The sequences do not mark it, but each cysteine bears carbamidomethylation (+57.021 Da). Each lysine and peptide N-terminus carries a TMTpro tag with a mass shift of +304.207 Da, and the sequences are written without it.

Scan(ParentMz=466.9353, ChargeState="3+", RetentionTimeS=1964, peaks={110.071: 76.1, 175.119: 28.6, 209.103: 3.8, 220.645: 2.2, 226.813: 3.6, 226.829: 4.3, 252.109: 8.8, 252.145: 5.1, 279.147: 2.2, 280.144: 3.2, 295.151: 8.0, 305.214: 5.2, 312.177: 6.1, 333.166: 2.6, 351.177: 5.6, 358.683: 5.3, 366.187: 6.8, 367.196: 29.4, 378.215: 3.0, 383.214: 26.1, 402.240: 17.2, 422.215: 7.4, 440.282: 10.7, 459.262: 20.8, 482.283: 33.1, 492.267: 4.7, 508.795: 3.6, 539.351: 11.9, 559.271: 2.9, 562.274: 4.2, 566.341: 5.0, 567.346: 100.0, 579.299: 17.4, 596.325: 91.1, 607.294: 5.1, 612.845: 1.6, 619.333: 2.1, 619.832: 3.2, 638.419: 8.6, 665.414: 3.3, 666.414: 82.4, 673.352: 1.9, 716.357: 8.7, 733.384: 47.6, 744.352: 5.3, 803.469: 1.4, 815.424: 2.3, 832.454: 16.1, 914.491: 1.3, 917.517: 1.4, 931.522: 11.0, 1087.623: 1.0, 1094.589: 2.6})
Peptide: YVVHNVAHR
Posterior probability: 99%
Monoisotopic mass: 1397.7853 Da; Backbone bonds with an ion: 8 of 8; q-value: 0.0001; Observed mass: 1397.784 Da; Order not shown by the fragments: none
Peaks accounted for:
y1 175.119
y2 312.177
y3 383.214
y4 482.283
y5 596.325
y6 733.384
y6++ 367.196
y7 832.454
y8 931.522
b2 567.346
b3 666.414
b4 803.469
b4++ 402.240
b5 917.517
b5++ 459.262
b6++ 508.795
b7 1087.623
b8++ 612.845
y2-NH3 295.151
y3-NH3 366.187
y5-NH3 579.299
y6-NH3 716.357
y6-NH3++ 358.683
y7-NH3 815.424
y8-NH3 914.491
a1 440.282
a2 539.351
a3 638.419
AH internal 209.103
HN internal 252.109
VHN internal 351.177
HNVA internal 422.215
immonium H 110.071
intact tag 305.214

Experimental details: The digestion used trypsin. Spectra were acquired on Orbitrap Fusion Lumos.